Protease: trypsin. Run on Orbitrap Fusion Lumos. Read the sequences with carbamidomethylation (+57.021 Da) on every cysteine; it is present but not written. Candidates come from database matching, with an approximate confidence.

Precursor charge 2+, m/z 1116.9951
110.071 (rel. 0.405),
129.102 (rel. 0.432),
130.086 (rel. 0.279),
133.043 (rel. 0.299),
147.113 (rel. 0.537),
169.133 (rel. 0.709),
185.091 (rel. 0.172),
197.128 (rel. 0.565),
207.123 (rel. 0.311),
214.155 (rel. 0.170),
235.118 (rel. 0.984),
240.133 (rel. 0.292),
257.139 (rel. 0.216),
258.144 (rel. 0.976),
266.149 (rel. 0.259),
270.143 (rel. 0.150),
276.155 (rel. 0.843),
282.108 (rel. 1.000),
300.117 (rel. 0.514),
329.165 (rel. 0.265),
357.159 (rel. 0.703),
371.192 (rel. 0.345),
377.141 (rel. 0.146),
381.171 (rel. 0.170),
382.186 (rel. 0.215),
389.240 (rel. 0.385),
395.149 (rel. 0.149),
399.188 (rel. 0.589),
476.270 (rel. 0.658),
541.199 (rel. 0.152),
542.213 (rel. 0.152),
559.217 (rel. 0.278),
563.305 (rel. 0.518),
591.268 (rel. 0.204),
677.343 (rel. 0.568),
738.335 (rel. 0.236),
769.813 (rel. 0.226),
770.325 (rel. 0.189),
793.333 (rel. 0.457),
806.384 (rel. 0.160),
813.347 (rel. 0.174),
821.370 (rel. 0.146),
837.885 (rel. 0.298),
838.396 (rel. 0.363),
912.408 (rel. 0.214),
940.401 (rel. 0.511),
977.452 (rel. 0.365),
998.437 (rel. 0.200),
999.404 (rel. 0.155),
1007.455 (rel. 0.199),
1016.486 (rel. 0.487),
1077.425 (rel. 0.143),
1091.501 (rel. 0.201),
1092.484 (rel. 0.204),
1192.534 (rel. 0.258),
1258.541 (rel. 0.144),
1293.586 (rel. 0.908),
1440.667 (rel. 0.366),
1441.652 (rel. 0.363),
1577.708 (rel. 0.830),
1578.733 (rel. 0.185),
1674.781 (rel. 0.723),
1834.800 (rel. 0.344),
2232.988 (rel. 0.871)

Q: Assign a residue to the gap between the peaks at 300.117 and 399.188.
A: Measured gap 99.071 versus residue mass 99.068: a match to valine (V).

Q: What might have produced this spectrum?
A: DSPVCPHFTTNGNENSSIEK 99%

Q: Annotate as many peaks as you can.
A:
147.113	y1
276.155	y2
389.240	y3
476.270	y4
563.305	y5
677.343	y6
806.384	y7
977.452	y9
1091.501	y10
1192.534	y11
1293.586	y12
1440.667	y13
1577.708	y14
1674.781	y15
837.885	y15++
1834.800	y16
300.117	b3
399.188	b4
559.217	b5
793.333	b7
940.401	b8
129.102	y1-H2O
130.086	y1-NH3
258.144	y2-H2O
1007.455	y18-NH3++
282.108	b3-H2O
381.171	b4-H2O
541.199	b5-H2O
769.813	b14-H2O++
770.325	b14-NH3++
371.192	a4
912.408	a8
2232.988	precursor
169.133	int(PV-CO)
185.091	int(SP)
197.128	int(PV)
207.123	int(PH-CO)
235.118	int(PH)
357.159	int(PVC)
382.186	int(PHF)
395.149	int(CPH)
542.213	int(CPHF)
591.268	int(PVCPH)
738.335	int(PVCPHF)
110.071	immonium H
133.043	immonium C(cam)